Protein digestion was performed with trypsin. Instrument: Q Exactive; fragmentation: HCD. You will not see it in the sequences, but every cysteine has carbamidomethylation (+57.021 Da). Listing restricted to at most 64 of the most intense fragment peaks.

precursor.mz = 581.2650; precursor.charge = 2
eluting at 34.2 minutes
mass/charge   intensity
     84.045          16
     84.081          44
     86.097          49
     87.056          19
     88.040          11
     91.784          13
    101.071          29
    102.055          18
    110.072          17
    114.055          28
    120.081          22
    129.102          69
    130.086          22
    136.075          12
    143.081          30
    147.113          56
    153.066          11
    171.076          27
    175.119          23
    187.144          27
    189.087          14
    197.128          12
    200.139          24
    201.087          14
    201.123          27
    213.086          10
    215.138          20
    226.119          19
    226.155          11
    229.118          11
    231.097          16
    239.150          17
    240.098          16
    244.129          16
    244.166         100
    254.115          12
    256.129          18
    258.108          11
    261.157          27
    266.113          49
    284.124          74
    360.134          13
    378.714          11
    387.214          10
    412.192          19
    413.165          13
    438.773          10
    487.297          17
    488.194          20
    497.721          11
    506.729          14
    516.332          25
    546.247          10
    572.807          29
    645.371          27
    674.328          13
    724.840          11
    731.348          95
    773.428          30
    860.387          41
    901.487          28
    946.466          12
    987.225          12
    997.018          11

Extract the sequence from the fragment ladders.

The precursor ion at m/z 581.2650 carries charge 2+, so its neutral mass is 1160.515 Da.

y series | from C-terminus | start H2O + H+ (19.018):
y1 147.113: +128.095 = K
y2 244.166: +97.053 = P
y ion 674.328: +430.162 = a gap (residues unknown)
y ion 731.348: +57.020 = G
y ion 860.387: +129.039 = E
Between the last y ion and the whole peptide (MH+): 301.14 = a gap (residues unknown)

b ladder, read from the N-terminal end, beginning with a proton (1.007):
b1 114.055: +113.048 = A with the terminal +42.01
b2 201.087: +87.032 = S
b ion 488.194: +287.107 = a gap consistent with T + W

The complement of y 860.387 lies 101.06 from b 201.087: T

From these steps alone: (+42.01)-ASTEG[430.162]PK.

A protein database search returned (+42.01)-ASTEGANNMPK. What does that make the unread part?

Gap 430.162 -> ANNM (430.163)
Total: 1160.513 Da calculated, 1160.515 Da from the precursor.

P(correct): 99%
Peak identities: 84.045 = Imm-E-H2O; 84.081 = Imm-K-NH3; 87.056 = Imm-N; 102.055 = Imm-E; 114.055 = b1; 129.102 = y1-H2O; 130.086 = y1-NH3; 147.113 = y1; 201.087 = b2; 226.155 = y2-H2O; 240.098 = int. EGA-H2O; 244.166 = y2; 258.108 = int. EGA; 284.124 = b3-H2O; 360.134 = int. NNM; 413.165 = b4-H2O; 488.194 = b5; 674.328 = y6; 731.348 = y7; 860.387 = y8